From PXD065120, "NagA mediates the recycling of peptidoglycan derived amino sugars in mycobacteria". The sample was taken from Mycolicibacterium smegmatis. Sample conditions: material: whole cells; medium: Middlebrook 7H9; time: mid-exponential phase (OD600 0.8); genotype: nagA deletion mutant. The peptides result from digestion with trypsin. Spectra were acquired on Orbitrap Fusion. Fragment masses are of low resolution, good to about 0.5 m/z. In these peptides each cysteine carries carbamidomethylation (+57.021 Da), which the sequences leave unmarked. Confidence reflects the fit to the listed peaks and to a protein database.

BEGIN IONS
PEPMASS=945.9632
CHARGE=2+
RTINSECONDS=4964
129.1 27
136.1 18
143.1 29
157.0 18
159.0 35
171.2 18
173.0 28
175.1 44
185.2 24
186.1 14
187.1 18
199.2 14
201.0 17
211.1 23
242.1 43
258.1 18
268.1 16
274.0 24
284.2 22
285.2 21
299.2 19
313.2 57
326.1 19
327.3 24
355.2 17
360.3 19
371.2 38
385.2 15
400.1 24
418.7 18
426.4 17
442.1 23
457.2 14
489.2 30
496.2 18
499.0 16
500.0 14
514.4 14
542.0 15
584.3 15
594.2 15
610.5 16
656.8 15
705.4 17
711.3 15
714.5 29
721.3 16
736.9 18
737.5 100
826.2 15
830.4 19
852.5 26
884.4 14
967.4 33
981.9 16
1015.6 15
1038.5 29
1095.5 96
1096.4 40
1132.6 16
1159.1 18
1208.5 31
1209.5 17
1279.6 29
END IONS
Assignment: AVAALGEALGADFTDEGQR
Match confidence: 0.99
Modified residues: none; Molecular formula: C80H127N23O30; Mass error: -0.0 ppm; Intensity explained: 38%; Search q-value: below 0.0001; Protein: L-carnitine dehydratase/bile acid-inducible protein F (MSMEG_2468, A0QV70); Protein's organism: Mycolicibacterium smegmatis
Identified fragments: 143.1 [a2]; 171.2 [b2]; 175.1 [y1]; 242.1 [b3]; 313.2 [b4]; 360.3 [y3]; 426.4 [b5]; 489.2 [y4]; 584.3 [a7]; 705.4 [y6]; 852.5 [y7]; 967.4 [y8]; 1038.5 [y9]; 1095.5 [y10]; 1096.4 [y10 iso1]; 1208.5 [y11]; 1209.5 [y11 iso1]; 1279.6 [y12]